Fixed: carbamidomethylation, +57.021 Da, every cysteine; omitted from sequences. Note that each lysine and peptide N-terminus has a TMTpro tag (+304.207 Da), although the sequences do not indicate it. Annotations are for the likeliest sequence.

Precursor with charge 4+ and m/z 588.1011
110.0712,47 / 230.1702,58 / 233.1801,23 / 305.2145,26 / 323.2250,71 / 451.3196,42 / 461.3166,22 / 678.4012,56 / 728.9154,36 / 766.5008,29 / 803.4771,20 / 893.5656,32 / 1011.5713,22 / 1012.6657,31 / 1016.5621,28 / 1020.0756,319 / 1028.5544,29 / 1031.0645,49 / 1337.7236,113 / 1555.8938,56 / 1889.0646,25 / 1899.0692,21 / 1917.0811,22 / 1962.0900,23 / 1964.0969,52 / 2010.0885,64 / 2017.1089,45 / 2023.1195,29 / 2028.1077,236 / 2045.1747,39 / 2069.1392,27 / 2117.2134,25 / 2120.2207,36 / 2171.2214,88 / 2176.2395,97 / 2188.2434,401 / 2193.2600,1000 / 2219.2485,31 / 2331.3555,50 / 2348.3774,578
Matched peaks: 110.07 (H immonium), 305.21 (whole tag), 451.32 (y1), 461.32 (b1), 678.40 (b3-NH3), 728.92 (y9++), 893.57 (b5), 1012.67 (y3), 1337.72 (b11), 1555.89 (y10), 1889.06 (y13), 1899.07 (b13)
Peptide call: RPHVVGGGGTDKEK
Confidence: more likely than not
Observed mass: 2348.375 Da

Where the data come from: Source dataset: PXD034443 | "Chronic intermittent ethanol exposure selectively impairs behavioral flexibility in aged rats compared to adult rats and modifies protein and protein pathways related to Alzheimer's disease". The sample under study is from Rattus norvegicus. The sample: material: hippocampus; time: young adult (8 weeks old at start); tmt mix: ethanol gavage and water gavage rats; fraction: 8. Proteolysis was carried out with trypsin. Analysis was carried out on Q Exactive HF.